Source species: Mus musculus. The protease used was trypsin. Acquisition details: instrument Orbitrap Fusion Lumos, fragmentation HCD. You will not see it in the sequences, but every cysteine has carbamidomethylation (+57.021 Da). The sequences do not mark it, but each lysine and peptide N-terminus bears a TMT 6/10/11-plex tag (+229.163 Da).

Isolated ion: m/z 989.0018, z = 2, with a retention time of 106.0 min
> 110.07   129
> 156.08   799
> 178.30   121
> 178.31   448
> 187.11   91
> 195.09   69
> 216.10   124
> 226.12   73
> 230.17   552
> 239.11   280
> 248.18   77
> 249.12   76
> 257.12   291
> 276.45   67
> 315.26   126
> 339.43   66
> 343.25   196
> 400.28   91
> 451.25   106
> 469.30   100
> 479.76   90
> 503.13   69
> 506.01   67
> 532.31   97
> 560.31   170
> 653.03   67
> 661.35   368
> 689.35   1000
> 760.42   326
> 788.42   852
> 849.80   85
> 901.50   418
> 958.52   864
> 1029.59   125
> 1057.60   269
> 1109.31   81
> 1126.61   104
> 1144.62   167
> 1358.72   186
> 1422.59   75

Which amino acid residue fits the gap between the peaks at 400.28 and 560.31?
The peaks are 160.03 apart, matching cysteine (C) with carbamidomethylation with residue mass 160.03.

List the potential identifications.
* LGCEVLGVSVDSQFTH, probability 99%

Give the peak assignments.
156.08 → y_1
257.12 → y_2
343.25 → b_1
400.28 → b_2
560.31 → b_3
689.35 → b_4
788.42 → b_5
901.50 → b_6
958.52 → b_7
1057.60 → b_8
1144.62 → b_9
1358.72 → b_11
239.11 → y_2-H2O
1126.61 → b_9-H2O
315.26 → a_1
532.31 → a_3
661.35 → a_4
760.42 → a_5
1029.59 → a_8
187.11 → VS internal
216.10 → SQ internal
249.12 → FT internal
110.07 → immonium H
230.17 → intact tag

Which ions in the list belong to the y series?
y1 and y2.

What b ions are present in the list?
b1, b2, b3, b4, b5, b6, b7, b8, b9 and b11.

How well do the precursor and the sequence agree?
The calculated m/z is 989.0011, so the error is +0.7 ppm.